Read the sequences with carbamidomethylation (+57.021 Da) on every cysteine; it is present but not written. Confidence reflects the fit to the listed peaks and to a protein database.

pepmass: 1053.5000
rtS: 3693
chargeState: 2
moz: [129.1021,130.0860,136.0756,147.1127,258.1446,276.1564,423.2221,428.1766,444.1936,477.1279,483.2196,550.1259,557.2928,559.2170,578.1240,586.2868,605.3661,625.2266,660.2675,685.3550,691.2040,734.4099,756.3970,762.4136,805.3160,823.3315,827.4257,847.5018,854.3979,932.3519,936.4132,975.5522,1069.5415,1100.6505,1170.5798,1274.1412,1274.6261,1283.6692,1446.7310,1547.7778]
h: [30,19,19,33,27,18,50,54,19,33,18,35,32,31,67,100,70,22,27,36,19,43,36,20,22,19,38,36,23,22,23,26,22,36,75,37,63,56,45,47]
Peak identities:
m/z 129.1021: y_1-H2O
m/z 130.0860: y_1-NH3
m/z 136.0756: imm. Y
m/z 147.1127: y_1
m/z 258.1446: y_2-H2O
m/z 276.1564: y_2
m/z 423.2221: y_3
m/z 428.1766: b_4
m/z 444.1936: internal-PTNM
m/z 559.2170: b_5
m/z 586.2868: y_4
m/z 660.2675: b_6
m/z 685.3550: y_5
m/z 756.3970: y_6
m/z 805.3160: b_7-H2O
m/z 823.3315: b_7
m/z 827.4257: y_7
m/z 936.4132: b_8
m/z 1069.5415: y_9
m/z 1170.5798: y_10
m/z 1283.6692: y_11
m/z 1446.7310: y_12
m/z 1547.7778: y_13
Top candidate: DPTNMTYITNQAAVYFEK
Estimated probability: 99%
Other candidates: none close
Modifications: none | Elemental formula: C94H140N22O31S | Calculated mass: 2104.9776 Da | Error: +3.7 ppm | Matched intensity: 58% | Bonds covered: 13 of 17 | Protein: Stress-induced-phosphoprotein 1 (STIP1, P31948) | Position in protein: 255-272 | Protein's organism: Homo sapiens | Precursor neutral mass: 2104.985 Da

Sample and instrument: The sample originates from Homo sapiens. Acquired with HCD fragmentation.